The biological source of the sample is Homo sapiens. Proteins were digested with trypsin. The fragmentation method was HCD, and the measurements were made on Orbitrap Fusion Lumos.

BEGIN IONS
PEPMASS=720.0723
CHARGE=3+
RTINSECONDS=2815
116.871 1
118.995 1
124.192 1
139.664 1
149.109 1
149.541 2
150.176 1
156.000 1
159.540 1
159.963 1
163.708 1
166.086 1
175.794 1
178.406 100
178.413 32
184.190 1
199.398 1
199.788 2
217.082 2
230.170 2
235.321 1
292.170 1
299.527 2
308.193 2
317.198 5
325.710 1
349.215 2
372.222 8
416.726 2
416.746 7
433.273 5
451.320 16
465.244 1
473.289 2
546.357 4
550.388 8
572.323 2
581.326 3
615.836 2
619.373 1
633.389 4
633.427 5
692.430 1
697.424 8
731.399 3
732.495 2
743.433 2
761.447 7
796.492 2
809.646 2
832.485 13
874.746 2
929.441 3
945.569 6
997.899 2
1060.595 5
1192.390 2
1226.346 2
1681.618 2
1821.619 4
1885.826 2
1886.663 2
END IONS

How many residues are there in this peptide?
The peptide has 14 residues.

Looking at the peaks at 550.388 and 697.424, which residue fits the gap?
For a gap of 147.036, the match is methionine (M) with oxidation, with residue mass 147.035.

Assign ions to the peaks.
- 349.215: y3++
- 433.273: b1
- 451.320: y1
- 546.357: b2
- 550.388: y2
- 633.389: b3
- 633.427: y3-CH4SO
- 697.424: y3
- 732.495: y4-CH4SO
- 743.433: b4-H2O
- 761.447: b4
- 796.492: y4
- 832.485: b5
- 945.569: b6
- 1060.595: b7

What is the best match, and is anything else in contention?
(tmtpro)-QLSQALDTSNVM(ox)VK(tmtpro) (confidence 99%)

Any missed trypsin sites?
It has none.

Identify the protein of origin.
Inverted formin-2 (INF2, Q27J81), residues 127 to 140.